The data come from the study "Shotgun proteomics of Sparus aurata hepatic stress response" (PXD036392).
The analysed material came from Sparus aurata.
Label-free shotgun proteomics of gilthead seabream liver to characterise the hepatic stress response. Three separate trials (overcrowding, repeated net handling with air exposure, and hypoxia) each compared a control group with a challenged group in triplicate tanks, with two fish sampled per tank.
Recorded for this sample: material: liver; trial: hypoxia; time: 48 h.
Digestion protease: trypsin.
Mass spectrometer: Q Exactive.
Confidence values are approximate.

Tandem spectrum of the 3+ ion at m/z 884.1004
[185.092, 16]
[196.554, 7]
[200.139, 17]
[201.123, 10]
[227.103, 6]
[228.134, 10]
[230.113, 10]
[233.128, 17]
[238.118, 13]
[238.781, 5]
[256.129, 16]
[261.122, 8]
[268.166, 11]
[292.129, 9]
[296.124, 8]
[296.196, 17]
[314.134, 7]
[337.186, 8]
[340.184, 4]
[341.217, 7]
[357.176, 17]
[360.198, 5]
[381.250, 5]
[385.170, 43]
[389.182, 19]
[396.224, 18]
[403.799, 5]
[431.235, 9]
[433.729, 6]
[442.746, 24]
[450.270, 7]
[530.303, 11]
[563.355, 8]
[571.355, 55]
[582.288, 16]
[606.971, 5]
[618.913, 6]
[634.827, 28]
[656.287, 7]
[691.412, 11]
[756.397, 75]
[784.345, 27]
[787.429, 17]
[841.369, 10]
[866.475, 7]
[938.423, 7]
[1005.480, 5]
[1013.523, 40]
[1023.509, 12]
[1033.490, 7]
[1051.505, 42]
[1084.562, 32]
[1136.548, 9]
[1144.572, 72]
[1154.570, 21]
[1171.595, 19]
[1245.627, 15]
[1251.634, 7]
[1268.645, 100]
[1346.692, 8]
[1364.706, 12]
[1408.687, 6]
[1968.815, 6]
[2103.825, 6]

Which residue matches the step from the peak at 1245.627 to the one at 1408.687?
Here the gap is 163.060, a match for tyrosine (Y) with its residue mass of 163.063.

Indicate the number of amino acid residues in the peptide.
It contains 23 residues.

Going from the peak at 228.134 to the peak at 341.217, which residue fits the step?
The spacing comes out at 113.083. That corresponds to leucine or isoleucine (L/I), residue mass 113.084.

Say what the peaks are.
360.198 → y(3)+
431.235 → y(4)+
530.303 → y(5)+
756.397 → y(7)+
1144.572 → y(10)+
1245.627 → y(11)+
1408.687 → y(12)+
228.134 → b(2)+
341.217 → b(3)+
433.729 → y(8)-H2O++
200.139 → a(2)+
357.176 → internal-LEN
389.182 → internal-PYQ
582.288 → internal-PEVAQG

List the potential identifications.
#1 NLLENSGWVTQYTPYQPEVAQGR 99%